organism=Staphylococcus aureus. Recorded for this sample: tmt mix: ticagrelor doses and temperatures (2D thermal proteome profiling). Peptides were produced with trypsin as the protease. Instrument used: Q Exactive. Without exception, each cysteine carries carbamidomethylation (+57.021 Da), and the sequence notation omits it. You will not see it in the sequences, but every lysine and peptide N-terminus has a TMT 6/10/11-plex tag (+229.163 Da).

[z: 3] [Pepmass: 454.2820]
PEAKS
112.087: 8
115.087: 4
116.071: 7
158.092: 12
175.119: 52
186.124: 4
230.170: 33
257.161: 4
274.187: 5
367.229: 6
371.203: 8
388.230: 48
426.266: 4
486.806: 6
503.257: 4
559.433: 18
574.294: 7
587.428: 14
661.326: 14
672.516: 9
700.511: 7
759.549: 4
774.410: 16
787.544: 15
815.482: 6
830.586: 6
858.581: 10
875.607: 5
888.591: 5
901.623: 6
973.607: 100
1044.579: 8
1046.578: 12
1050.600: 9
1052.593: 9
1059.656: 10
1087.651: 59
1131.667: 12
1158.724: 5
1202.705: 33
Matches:
  KLSADNVR: high
Modified residues: only the fixed ones
Molecular formula: C53[13C]8H107N15[15N]2O17
Calculated mass: 1359.8240 Da
Error: +0.1 ppm
Intensity explained: 77%
Bond coverage: 7 of 7
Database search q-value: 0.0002
Peak labels:
m/z 973.607: b5
m/z 1087.651: b6
m/z 175.119: y1
m/z 388.230: y3
m/z 230.170: whole tag
m/z 559.433: a1
m/z 774.410: y7
m/z 787.544: b3
m/z 587.428: b1
m/z 661.326: y6
m/z 158.092: y1-NH3
m/z 1059.656: a6
m/z 858.581: b4
m/z 672.516: a2
m/z 371.203: y3-NH3
m/z 112.087: R-NH3 immonium
m/z 700.511: b2
m/z 574.294: y5
m/z 830.586: a4
m/z 274.187: y2
m/z 759.549: a3
m/z 503.257: y4
m/z 257.161: y2-NH3